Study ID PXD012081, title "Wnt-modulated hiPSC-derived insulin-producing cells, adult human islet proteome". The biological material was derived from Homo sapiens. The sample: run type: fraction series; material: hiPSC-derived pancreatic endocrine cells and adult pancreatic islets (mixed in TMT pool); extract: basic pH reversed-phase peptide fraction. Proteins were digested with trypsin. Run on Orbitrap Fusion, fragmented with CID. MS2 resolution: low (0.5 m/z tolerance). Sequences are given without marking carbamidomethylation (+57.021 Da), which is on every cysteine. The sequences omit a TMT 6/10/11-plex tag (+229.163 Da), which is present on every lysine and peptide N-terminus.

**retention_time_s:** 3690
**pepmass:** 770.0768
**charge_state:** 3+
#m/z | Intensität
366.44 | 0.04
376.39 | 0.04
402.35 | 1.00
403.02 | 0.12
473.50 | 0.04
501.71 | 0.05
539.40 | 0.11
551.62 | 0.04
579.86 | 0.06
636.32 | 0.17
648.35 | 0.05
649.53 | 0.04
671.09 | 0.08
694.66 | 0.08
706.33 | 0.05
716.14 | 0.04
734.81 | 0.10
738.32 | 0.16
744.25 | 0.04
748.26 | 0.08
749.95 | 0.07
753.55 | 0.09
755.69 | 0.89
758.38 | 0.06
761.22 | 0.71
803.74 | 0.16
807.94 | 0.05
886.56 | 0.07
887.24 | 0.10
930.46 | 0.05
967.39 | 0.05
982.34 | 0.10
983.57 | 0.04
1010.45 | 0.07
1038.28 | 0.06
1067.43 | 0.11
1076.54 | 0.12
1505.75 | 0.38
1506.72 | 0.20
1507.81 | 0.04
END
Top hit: KTDPPSADAGTDYVGISR
Certainty: fairly high
Lower-ranked matches: none in contention
Mods: only the fixed ones; Chemical formula: C94[13C]8H164N24[15N]2O34; Monoisotopic mass: 2307.2112 Da; Intensity explained: 39%; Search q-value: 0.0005; Residues the ladder does not order: K1-D3, P4-D8, A9-D12, Y13-S17
Fragment annotation:
  402.35 b3^2+
  636.32 b8^2+
  694.66 y6
  753.55 y15^2+
  803.74 b3
  807.94 b12^2+
  1067.43 b17^2+
  1505.75 y15
  1506.72 y15 M+1